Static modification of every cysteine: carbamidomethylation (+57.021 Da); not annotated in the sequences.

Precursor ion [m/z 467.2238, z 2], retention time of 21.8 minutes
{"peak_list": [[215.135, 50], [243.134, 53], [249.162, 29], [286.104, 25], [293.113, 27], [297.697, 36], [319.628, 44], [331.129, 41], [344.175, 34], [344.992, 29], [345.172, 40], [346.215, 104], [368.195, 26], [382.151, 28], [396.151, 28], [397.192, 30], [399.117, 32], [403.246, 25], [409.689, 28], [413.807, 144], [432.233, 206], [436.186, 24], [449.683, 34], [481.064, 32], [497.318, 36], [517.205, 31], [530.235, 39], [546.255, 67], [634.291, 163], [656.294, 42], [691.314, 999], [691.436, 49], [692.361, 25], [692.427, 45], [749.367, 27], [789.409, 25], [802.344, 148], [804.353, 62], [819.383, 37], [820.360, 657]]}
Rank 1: IEGSDAWR
Probability: 99%
Modifications: none
Formula: C40H60N12O14
Monoisotopic mass: 932.4352 Da
Cleavages seen: 4 of 7
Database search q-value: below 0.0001
From protein: DadA-related amino acid oxidase (CCNA_02414, A0A0H3C908)
Position in protein: 96-103
Species: Caulobacter vibrioides
Observed mass: 932.433 Da
Assignments: 691.31 is y6 | 820.36 is y7 | 432.23 is y3 | 634.29 is y5 | 802.34 is y7-H2O | 243.13 is b2 | 215.14 is a2 | 530.24 is y4-NH3 | 344.18 is y2-NH3

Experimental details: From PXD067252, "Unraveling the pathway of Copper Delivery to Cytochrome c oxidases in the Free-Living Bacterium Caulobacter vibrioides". The biological material was derived from Caulobacter vibrioides NA1000. The sample: strain: NA1000; material: whole cells. Cleaved with trypsin. The experiment used timsTOF Pro as its mass spectrometer.